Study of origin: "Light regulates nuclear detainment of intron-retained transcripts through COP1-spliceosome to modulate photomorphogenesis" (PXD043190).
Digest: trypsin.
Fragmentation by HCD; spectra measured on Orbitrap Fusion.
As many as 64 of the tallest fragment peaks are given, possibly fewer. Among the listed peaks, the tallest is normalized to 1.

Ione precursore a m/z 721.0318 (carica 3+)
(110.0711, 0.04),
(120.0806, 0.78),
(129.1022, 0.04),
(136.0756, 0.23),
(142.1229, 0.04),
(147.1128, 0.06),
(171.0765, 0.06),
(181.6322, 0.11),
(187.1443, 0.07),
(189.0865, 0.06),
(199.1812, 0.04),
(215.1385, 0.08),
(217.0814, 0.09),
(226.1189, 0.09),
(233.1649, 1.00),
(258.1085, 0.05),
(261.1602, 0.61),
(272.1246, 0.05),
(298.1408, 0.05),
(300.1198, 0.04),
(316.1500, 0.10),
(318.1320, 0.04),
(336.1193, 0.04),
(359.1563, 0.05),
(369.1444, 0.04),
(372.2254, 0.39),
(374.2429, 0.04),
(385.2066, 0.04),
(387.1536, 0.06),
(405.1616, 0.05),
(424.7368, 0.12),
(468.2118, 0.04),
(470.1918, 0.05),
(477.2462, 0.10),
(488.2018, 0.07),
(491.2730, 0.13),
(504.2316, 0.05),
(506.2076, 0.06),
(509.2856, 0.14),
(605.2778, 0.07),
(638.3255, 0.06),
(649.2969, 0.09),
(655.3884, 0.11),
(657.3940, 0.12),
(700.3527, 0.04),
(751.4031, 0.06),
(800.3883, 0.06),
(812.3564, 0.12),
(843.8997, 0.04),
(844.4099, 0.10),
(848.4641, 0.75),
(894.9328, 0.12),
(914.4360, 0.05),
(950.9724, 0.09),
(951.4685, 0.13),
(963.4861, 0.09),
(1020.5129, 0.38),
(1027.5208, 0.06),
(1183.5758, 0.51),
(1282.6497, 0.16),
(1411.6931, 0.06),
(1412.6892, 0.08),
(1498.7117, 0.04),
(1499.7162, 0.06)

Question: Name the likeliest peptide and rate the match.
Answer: FLLTSTSEVYGDPLEHPQK [secure]

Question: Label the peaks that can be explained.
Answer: {"110.0711": "H immonium", "120.0806": "F immonium", "129.1022": "y1-18", "136.0756": "Y immonium", "147.1128": "y1", "171.0765": "internal TS-18", "187.1443": "internal LT-28", "189.0865": "internal TS", "215.1385": "internal LT", "217.0814": "internal SE", "226.1189": "internal PQ", "233.1649": "a2", "261.1602": "b2", "298.1408": "internal SEV-18", "300.1198": "internal TSE-18", "316.1500": "internal SEV", "318.1320": "internal TSE", "336.1193": "internal YGD", "372.2254": "y3", "374.2429": "b3", "405.1616": "internal STSE", "424.7368": "y7^2", "477.2462": "internal PLEH", "491.2730": "y4-18", "509.2856": "y4", "638.3255": "y5", "751.4031": "y6", "800.3883": "y14^2", "843.8997": "y15^2", "848.4641": "y7", "950.9724": "y17^2", "951.4685": "y17^2+i", "963.4861": "y8", "1020.5129": "y9", "1183.5758": "y10", "1282.6497": "y11", "1411.6931": "y12", "1412.6892": "y12+i", "1498.7117": "y13", "1499.7162": "y13+i"}

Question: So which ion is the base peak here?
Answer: The ion observed at m/z 233.1649 is a2. It represents the first 2 residues (FL), charge 1+, minus CO.

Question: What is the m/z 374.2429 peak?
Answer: m/z: 374.2429 | Ion: b3 | Description: the first 3 residues (FLL), charge 1+

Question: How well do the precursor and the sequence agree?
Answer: Error in ppm: -0.2 (calculated m/z 721.0319).